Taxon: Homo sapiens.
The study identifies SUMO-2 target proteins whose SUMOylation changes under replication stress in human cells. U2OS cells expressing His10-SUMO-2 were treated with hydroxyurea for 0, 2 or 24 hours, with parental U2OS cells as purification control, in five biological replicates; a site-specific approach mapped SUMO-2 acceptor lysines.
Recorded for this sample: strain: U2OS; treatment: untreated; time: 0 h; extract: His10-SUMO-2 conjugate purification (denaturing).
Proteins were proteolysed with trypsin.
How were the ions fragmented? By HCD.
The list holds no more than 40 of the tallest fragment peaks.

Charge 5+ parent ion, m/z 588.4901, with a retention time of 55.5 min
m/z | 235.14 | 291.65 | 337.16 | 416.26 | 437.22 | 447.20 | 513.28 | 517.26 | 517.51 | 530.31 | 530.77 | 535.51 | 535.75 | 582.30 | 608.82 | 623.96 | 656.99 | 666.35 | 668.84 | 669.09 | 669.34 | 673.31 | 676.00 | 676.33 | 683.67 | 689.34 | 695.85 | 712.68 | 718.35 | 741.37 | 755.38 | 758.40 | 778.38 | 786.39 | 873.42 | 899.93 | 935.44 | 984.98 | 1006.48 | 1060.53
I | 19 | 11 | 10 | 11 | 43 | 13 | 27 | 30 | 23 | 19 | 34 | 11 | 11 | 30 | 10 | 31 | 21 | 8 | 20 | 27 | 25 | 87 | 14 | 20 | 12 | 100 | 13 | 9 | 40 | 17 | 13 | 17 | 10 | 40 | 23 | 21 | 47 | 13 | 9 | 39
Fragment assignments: 416.26 y3 +LQR, 755.38 y6 +SHD, 1060.53 y9 +PAH, 530.77 y9²⁺, 778.38 y13²⁺, 899.93 y15²⁺ +NE, 935.44 y16²⁺ +A, 623.96 y16³⁺, 984.98 y17²⁺ +V, 656.99 y17³⁺, 689.34 y18³⁺ +P, 718.35 y19³⁺ +S, 513.28 b4, 673.31 b5 +C[Carbamidomethyl], 337.16 b5²⁺, 786.39 b6 +I, 873.42 b7 +S, 437.22 b7²⁺, 758.40 a6
Peptide: RLNEC[Carbamidomethyl]ISPVANEMNHLPAHSHDLQR
Probability: 0.90
Calculated monoisotopic mass: 2937.4086 Da; Precursor mass error: +1.9 ppm; Protein: Nuclear autoantigen Sp-100 (SP100, P23497); Location: 12-36; Organism: Homo sapiens; Neutral mass: 2937.414 Da; Order taken from the database: R1-E4, N11-E12, M13-L16, P17-H19, S20-D22, L23-R25